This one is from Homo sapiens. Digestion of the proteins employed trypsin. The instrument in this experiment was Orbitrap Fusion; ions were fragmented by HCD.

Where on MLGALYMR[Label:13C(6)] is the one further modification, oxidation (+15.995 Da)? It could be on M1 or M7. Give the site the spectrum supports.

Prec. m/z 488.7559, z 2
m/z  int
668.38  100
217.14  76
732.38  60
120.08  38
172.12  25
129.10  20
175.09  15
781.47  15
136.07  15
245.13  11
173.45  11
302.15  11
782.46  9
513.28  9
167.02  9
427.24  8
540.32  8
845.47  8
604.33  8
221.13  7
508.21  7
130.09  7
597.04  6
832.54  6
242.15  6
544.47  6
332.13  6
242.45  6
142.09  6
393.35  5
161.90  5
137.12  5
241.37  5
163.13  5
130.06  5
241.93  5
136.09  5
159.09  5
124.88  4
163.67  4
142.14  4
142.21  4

b2 at 245.13, b3 at 302.15 and y6 at 732.38: consistent with M7, not with M1. The modified residue is M7: MLGALYM[Oxidation]R[Label:13C(6)].

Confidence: 0.98
Assigned peaks: 668.38 -> y6-CH4SO, 217.14 -> a2, 732.38 -> y6, 781.47 -> y7-CH4SO, 136.07 -> Y immonium, 245.13 -> b2, 302.15 -> b3, 845.47 -> y7, 604.33 -> y4, 242.15 -> internal-LGA